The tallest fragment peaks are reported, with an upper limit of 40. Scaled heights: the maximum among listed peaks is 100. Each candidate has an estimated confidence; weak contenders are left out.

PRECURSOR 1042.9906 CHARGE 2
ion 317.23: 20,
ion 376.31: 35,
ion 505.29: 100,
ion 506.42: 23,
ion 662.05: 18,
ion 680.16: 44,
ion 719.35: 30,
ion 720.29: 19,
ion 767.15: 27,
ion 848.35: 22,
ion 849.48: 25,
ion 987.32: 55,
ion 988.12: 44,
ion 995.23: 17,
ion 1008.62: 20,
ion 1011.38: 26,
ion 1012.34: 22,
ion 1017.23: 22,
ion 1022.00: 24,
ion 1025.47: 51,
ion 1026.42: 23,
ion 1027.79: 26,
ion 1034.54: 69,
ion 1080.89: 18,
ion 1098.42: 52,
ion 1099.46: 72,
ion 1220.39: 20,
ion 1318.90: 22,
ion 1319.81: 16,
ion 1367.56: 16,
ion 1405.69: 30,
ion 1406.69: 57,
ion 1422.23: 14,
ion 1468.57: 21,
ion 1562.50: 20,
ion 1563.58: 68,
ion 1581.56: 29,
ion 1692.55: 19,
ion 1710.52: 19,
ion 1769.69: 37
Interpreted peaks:
y2: 505.29
b7: 987.32
y7: 1098.42
b7 isotope: 988.12
b4: 680.16
y1: 376.31
y4: 719.35
y10: 1405.69
b5: 767.15
y6: 1011.38
y2 isotope: 506.42
y5: 848.35
y6 isotope: 1012.34
b12-H2O: 1562.50
b1: 317.23
y4 isotope: 720.29
b4-H2O: 662.05
Match: [TMT6plex]-SPC[Trioxidation]DSGYSYETIEK[TMT6plex]
Conf.: 85%
Formula: C83[13C]8H139N17[15N]2O34S | Theoretical neutral mass: 2083.9662 Da | Precursor error: +0.2 ppm | Share of listed intensity explained: 45% | Backbone bonds with an ion: 9 of 13 | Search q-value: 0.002

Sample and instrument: Sampled organism(s): Mus musculus. Proteins were proteolysed with trypsin. For these spectra the fragmentation method was CID. The fragment scans are low resolution (about ±0.5 m/z).